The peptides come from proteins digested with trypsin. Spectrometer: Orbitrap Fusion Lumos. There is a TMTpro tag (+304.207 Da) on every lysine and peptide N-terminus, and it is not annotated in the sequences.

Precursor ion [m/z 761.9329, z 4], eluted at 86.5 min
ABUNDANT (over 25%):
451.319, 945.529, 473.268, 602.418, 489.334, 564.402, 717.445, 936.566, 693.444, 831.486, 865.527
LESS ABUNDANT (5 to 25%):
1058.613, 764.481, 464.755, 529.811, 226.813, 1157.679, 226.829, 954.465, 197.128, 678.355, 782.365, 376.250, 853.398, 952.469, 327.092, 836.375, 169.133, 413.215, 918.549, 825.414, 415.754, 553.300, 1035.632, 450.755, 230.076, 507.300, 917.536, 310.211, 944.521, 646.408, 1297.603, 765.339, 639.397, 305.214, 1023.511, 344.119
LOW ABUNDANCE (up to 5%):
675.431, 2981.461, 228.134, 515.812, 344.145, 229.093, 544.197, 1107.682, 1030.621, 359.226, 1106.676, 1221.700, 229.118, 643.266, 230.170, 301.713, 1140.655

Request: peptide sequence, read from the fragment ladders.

For the precursor at m/z 761.9329 in charge state 4+, the neutral mass is 3043.702 Da.

y ions read from the C-terminal end; the starting point is water plus a proton (19.018):
y1 451.319: +432.301 = K(+304.21)
y2 564.402: +113.083 = L/I
y3 693.444: +129.042 = E
y4 764.481: +71.037 = A
y5 865.527: +101.046 = T
y6 936.566: +71.039 = A
y7 1035.632: +99.066 = V
y8 1106.676: +71.044 = A
y9 1221.700: +115.024 = D
The gap from the last y ion to the whole peptide (MH+) is 1823.01, which corresponds to a stretch of undetermined residues

Reading the b ions from the N-terminus, with a proton (1.007) as the start:
b1 376.250: +375.243 = A with the terminal +304.21
b2 489.334: +113.084 = L/I
b3 602.418: +113.084 = L/I
b4 717.445: +115.027 = D
b5 831.486: +114.041 = N
b6 945.529: +114.043 = N
b7 1058.613: +113.084 = L/I
b8 1157.679: +99.066 = V

The complement of y 1221.700 lies 666.34 from b 1157.679: a stretch of undetermined residues

Reading, N- to C-terminus: ALLDNNLV<gap 666.34>DAVATAELK (unresolved stretches are given as masses). L = Leu or Ile.

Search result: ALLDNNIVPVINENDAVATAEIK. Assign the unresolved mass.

PVINEN weighs 666.334, for the gap of 666.34.
Its calculated mass is 3043.705 Da, and the precursor gives 3043.702.

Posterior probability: 0.99
Fragment ions:
ion	m/z
y1	451.32
y2	564.40
y3	693.44
y4	764.48
y5	865.53
y6	936.57
y7	1035.63
y8	1106.68
y9	1221.70
y15++	944.52
b1	376.25
b2	489.33
b3	602.42
b4	717.45
b5	831.49
b6	945.53
b7	1058.61
b8	1157.68
y3-H2O	675.43
y6-H2O	918.55
b8-NH3	1140.66
a6	917.54
a7	1030.62
internal VP-CO	169.13
internal VP	197.13
internal NI	228.13
internal NN	229.09
internal LD	229.12
internal DN	230.08
internal IVP	310.21
internal DNN	344.12
internal PVINE	553.30
tag ion	305.21
y8 13C	1107.68